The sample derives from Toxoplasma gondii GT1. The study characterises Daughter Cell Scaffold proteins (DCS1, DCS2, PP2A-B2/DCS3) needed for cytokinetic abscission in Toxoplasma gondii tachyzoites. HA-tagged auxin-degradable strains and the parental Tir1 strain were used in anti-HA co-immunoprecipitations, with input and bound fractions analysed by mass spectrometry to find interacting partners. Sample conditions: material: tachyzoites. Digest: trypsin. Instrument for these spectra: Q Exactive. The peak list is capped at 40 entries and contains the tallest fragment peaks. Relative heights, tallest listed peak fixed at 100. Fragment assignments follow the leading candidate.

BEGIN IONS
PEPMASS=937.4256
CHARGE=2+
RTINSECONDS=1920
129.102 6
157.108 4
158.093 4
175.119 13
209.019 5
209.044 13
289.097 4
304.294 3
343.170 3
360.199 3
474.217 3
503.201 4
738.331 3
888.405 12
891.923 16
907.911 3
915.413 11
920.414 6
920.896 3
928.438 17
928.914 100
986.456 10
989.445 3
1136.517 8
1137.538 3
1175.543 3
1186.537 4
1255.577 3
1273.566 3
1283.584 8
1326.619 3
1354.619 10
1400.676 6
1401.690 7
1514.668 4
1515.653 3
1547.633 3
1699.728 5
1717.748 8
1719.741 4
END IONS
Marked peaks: y1 +R (175.12), y3 +QG (360.20), y6 +FAC[+57.0215] (738.33), y8 +TF (986.46), y10 +AE (1186.54), y11 +S (1273.57), y13 +NC[+57.0215] (1547.63), y15 +GL (1717.75), b8 (888.41), b9 +T (989.45), b10 +F (1136.52), b11 +F (1283.58), b12 +A (1354.62), b13 +C[+57.0215] (1514.67), b15 +QG (1699.73), y1-H2O (157.11), y1-NH3 (158.09), y3-NH3 (343.17), y4-NH3 (503.20), a12 (1326.62), p-H2O++ (928.44), p-NH3++ (928.91), int C[+57.0215]Q (289.10)
Candidates, best first: {"RGLNC[+57.0215]SAETFFAC[+57.0215]QGR": 0.99}
Chemical formula: C77H120N26O25S2
Monoisotopic mass: 1872.8359 Da
Error: +0.4 ppm
Intensity explained: 71%
Backbone bonds with an ion: 11 of 15
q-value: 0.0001
Source protein: Phosphorylase family protein (TGGT1_310640, A0A125YRW3)
Residues: 186-201
Measured neutral mass: 1872.837 Da
Residues whose order the peaks leave open: G2-L3, N4-C5, A7-E8, Q14-G15